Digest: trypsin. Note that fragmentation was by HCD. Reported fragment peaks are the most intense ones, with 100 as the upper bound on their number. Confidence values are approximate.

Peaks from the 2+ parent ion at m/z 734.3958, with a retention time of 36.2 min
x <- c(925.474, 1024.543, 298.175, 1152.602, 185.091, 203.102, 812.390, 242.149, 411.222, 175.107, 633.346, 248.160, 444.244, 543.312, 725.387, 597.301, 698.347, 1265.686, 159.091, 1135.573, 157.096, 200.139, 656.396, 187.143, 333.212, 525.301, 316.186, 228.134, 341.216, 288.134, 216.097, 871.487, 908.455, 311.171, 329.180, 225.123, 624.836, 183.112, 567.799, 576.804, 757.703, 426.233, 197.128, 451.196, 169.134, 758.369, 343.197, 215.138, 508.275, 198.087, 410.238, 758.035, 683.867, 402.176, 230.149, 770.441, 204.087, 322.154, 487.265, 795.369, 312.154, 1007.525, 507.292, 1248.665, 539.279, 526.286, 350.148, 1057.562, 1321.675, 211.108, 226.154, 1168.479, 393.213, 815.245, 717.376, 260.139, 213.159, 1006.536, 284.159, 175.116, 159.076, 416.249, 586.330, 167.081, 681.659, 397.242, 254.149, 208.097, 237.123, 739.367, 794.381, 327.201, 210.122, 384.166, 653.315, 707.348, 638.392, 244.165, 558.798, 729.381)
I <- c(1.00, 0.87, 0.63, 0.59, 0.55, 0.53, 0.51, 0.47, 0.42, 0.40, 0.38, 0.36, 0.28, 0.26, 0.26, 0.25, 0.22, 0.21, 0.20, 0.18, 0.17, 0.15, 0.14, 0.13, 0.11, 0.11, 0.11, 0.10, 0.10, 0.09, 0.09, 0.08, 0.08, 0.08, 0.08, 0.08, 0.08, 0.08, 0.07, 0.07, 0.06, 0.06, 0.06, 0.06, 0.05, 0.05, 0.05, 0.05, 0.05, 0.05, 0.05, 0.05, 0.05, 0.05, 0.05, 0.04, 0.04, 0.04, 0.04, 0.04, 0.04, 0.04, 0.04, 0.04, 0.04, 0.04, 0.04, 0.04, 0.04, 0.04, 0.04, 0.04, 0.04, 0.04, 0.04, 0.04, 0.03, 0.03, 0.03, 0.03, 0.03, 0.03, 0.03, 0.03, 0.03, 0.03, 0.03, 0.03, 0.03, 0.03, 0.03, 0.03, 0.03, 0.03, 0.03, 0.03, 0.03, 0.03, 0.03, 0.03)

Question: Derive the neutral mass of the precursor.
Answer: Computed: 1466.777 Da. Method: (m/z − 1.00728) × 2.

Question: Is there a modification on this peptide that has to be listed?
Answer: No, nothing to report.

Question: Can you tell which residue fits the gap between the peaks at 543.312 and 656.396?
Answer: Gap of 113.084 observed, consistent with residue mass 113.084 for leucine or isoleucine (L/I).

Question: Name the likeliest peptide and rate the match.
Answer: TTLQVLNTWYTK
Posterior probability: 99%
Other contenders: none in contention

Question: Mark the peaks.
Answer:
y2 248.160
y3 411.222
y4 597.301
y5 698.347
y6 812.390
y7 925.474
y8 1024.543
y9 1152.602
y9(2+) 576.804
y10 1265.686
y10(2+) 633.346
y11(2+) 683.867
b2 203.102
b3 316.186
b4 444.244
b5 543.312
b6 656.396
b7 770.441
b8 871.487
b9 1057.562
b11 1321.675
y2-H2O 230.149
y3-H2O 393.213
y6-H2O 794.381
y6-NH3 795.369
y7-NH3 908.455
y8-H2O 1006.536
y8-NH3 1007.525
y9-NH3 1135.573
y9-H2O(2+) 567.799
y10-NH3 1248.665
y10-NH3(2+) 624.836
b2-H2O 185.091
b3-H2O 298.175
b4-H2O 426.233
b5-H2O 525.301
b5-NH3 526.286
b6-H2O 638.392
a2 175.107
a4 416.249
parent-H2O(2+) 725.387
internal TL-CO 187.143
internal TL-H2O 197.128
internal NT-H2O 198.087
internal QV-CO 200.139
internal VL 213.159
internal TL 215.138
internal NT 216.097
internal QV 228.134
internal LQ 242.149
internal TW-CO 260.139
internal TW 288.134
internal LNT-H2O 311.171
internal WY-CO 322.154
internal VLN 327.201
internal LNT 329.180
internal LQV 341.216
internal TLQ 343.197
internal WY 350.148
internal NTW-H2O 384.166
internal NTW 402.176
internal TWY 451.196
immonium W 159.091